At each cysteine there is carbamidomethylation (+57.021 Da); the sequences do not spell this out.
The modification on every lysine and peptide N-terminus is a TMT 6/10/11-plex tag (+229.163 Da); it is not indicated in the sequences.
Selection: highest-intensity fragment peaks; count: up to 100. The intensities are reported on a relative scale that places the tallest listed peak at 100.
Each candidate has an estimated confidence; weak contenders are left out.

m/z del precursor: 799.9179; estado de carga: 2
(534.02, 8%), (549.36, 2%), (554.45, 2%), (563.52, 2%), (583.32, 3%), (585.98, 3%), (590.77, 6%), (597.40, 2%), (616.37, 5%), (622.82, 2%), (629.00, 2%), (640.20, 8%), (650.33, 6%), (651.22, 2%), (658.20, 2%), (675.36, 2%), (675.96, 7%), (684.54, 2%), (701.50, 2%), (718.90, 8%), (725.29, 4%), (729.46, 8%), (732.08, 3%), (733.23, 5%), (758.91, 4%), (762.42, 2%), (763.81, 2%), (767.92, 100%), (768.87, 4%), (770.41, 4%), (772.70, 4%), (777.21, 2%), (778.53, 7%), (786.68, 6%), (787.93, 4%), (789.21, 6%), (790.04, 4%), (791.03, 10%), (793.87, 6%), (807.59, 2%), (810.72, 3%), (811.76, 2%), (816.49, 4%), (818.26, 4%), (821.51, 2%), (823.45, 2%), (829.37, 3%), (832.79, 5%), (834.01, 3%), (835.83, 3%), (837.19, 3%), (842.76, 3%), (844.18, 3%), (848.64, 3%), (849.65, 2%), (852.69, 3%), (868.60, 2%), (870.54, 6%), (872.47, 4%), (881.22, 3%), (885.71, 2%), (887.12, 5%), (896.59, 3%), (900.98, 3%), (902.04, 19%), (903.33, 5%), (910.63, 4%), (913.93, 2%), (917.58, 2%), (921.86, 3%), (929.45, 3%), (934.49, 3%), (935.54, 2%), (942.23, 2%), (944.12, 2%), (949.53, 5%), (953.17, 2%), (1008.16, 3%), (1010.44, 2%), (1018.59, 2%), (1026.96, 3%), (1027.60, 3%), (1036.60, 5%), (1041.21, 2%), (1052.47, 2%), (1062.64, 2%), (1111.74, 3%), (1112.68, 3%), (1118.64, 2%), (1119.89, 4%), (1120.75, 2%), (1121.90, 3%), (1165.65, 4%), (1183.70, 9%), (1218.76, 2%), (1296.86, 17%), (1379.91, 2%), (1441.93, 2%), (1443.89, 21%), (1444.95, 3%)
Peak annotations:
b3: 616.37
y5: 650.33
y5 M+1: 651.22
b4: 729.46
p-H2O 2+: 791.03
b6: 949.53
b7-H2O: 1018.59
b7: 1036.60
b8-H2O: 1165.65
b8: 1183.70
b9: 1296.86
b10: 1443.89
b10 M+1: 1444.95
Candidate sequences:
1) SLWIGYSFLM(+15.99)H | 99%
Monoisotopic mass: 1597.8166 Da
Explained intensity: 19%
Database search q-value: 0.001
Measured neutral mass: 1597.821 Da
Cleavage: one end was not made by the enzyme
Stretches of unproven order: S1-W3, G5-Y6

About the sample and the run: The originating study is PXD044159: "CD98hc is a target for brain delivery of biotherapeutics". Species sampled: Homo sapiens. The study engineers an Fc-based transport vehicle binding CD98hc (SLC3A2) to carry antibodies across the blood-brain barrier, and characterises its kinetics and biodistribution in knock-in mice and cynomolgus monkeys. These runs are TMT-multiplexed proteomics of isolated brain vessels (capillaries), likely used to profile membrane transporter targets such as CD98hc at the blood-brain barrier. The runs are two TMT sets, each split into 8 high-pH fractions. The protein sample was treated with trypsin for digestion. Fragmentation: CID; instrument: Orbitrap Fusion. Fragment tolerance: 0.5 m/z.